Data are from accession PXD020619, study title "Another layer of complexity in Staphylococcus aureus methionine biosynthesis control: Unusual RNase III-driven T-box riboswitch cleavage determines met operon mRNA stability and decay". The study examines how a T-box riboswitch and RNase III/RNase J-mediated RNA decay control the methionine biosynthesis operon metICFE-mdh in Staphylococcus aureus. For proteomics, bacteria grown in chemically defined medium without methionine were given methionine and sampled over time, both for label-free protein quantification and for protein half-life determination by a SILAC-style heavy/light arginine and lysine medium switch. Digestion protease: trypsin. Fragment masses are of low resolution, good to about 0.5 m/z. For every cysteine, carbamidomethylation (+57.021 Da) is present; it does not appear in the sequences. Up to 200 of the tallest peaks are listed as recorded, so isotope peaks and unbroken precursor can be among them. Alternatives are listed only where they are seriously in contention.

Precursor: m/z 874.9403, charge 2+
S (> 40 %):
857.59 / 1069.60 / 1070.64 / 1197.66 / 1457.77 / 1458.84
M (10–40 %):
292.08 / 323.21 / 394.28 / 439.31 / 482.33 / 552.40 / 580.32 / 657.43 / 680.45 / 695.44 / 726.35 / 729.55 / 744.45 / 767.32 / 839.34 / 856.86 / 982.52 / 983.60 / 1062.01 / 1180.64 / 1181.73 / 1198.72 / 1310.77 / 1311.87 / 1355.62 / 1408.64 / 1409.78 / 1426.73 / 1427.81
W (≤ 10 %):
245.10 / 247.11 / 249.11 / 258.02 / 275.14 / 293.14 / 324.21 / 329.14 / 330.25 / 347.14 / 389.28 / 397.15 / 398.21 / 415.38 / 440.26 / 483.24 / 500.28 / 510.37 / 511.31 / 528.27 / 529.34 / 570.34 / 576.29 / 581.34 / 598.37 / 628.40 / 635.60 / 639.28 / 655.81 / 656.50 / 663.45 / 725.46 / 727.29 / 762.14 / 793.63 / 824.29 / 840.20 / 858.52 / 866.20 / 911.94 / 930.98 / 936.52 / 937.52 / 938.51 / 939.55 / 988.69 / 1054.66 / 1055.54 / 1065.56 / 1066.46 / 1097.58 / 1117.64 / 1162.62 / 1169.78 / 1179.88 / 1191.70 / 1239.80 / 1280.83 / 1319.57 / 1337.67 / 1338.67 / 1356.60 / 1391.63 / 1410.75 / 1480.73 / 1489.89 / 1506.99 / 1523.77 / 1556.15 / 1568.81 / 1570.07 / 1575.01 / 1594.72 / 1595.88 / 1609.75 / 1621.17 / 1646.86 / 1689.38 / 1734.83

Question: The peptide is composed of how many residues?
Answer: Number of residues: 15.

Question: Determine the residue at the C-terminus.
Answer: Lysine (K)

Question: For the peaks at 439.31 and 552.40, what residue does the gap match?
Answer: The two peaks differ by 113.09; this matches leucine or isoleucine (L/I), residue mass 113.08.

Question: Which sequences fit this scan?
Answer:
  YQFLQSTWDSVAPAK(+8.01): 99%

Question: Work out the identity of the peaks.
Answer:
* 275.14 = b2-NH3
* 292.08 = b2
* 323.21 = y3
* 394.28 = y4
* 439.31 = b3
* 440.26 = b3 iso1
* 552.40 = b4
* 580.32 = y6
* 581.34 = y6 iso1
* 655.81 = y12^2
* 663.45 = b5-NH3
* 680.45 = b5
* 695.44 = y7
* 729.55 = y13^2
* 767.32 = b6
* 793.63 = y14^2
* 982.52 = y9
* 983.60 = y9 iso1
* 1054.66 = b8
* 1069.60 = y10
* 1070.64 = y10 iso1
* 1180.64 = y11-NH3
* 1181.73 = y11-NH3 iso1
* 1197.66 = y11
* 1198.72 = y11 iso1
* 1310.77 = y12
* 1311.87 = y12 iso1
* 1337.67 = b11-H2O
* 1355.62 = b11
* 1356.60 = b11 iso1
* 1408.64 = b12-H2O
* 1409.78 = b12-NH3
* 1410.75 = b12-NH3 iso1
* 1426.73 = b12
* 1427.81 = b12 iso1
* 1457.77 = y13
* 1458.84 = y13 iso1
* 1523.77 = b13
* 1568.81 = y14-NH3
* 1594.72 = b14

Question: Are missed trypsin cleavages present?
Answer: Missed cleavages: none.

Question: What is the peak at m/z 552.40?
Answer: m/z 552.40 represents b4, namely the first 4 residues (YQFL), charge 1+.

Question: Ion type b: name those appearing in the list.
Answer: b2, b3, b4, b5, b6, b8, b11, b12, b13 and b14.